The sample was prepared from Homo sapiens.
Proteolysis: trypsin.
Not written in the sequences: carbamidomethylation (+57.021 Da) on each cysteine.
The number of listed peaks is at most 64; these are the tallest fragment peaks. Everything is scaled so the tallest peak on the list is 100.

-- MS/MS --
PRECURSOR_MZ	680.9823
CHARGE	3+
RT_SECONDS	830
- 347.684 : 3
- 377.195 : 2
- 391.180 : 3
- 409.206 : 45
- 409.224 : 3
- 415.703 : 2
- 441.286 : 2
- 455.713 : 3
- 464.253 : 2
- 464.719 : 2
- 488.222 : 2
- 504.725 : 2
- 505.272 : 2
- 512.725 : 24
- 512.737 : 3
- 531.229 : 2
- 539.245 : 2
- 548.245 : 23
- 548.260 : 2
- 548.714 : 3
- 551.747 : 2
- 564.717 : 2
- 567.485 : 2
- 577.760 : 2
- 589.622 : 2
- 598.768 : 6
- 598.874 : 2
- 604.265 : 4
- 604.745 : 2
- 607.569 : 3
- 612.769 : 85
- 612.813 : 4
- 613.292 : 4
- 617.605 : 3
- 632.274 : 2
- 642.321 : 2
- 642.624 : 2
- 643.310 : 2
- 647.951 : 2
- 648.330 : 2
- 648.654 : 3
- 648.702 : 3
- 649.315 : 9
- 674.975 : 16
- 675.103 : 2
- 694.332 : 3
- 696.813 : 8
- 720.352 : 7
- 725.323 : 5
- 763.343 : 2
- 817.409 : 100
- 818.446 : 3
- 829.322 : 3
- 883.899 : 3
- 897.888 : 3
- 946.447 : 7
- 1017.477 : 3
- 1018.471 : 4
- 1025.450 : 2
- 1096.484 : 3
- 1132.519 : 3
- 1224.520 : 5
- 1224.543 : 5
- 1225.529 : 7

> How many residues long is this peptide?
Number of residues: 18.

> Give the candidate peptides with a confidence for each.
KRS(ph)ELSQDAEPAGSQETK (85%) or KRSELS(ph)QDAEPAGSQETK (15%)

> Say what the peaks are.
y8 817.41; b10++ 612.77; y8++ 409.21; b8++ 512.73; b9++ 548.25; prec-H2O+++ 674.98; y6 649.32; b12++ 696.81; y9 946.45; b10 iso1 1225.53; y7 720.35; b10 1224.52; b13++ 725.32; y11 1132.52; b6++ 391.18; b5 694.33; y10 1017.48; prec-H3PO4+++ 648.33; b9-H2O++ 539.25; y9-H2O++ 464.72; b6-H2O 763.34

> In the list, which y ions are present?
y6, y7, y8, y9, y10 and y11.

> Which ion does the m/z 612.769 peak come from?
m/z 612.769 is b10++: the first 10 residues (KRSELSQDAE), charge 2+.